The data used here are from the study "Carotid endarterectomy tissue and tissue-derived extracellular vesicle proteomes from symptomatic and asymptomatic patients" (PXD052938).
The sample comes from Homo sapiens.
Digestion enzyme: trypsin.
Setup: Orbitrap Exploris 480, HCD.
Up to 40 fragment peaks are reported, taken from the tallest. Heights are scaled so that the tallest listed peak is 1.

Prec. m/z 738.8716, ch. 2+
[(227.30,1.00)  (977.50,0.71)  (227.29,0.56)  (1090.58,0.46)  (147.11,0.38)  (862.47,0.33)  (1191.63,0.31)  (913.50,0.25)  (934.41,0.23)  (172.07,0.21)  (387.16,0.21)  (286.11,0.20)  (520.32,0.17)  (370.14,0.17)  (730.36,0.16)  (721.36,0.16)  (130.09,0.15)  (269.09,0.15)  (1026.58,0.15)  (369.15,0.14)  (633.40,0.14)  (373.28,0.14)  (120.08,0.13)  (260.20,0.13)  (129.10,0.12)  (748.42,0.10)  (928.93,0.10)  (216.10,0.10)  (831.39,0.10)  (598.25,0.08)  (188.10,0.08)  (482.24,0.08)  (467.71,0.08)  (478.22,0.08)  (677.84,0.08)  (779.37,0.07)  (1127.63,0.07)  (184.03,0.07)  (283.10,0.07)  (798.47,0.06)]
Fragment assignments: 977.50 y8 | 1090.58 y9 | 147.11 y1 | 862.47 y7 | 1191.63 y10 | 913.50 y8-CH4SO | 172.07 b2 | 387.16 b4 | 286.11 b3 | 520.32 y4 | 370.14 b4-NH3 | 730.36 parent-NH3++ | 130.09 y1-NH3 | 269.09 b3-NH3 | 1026.58 y9-CH4SO | 369.15 b4-H2O | 633.40 y5 | 373.28 y3 | 260.20 y2 | 129.10 y1-H2O | 748.42 y6 | 216.10 internal-NT | 598.25 b6-NH3 | 188.10 internal-NT-CO | 482.24 b5-H2O | 1127.63 y10-CH4SO | 798.47 y7-CH4SO
Proposed sequence: NGNTLDNDIM[Oxidation]LIK
Confidence: 99%
Mods: oxidation on M10
Matched intensity: 66%
Cleavages seen: 11 of 12
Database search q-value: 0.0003
From protein: Trypsin (P00761)
Position in protein: 85-97
Organism: Sus scrofa
Observed mass: 1475.729 Da
Termini: one end was not made by the enzyme
Order not fixed by the main ion series: N1-G2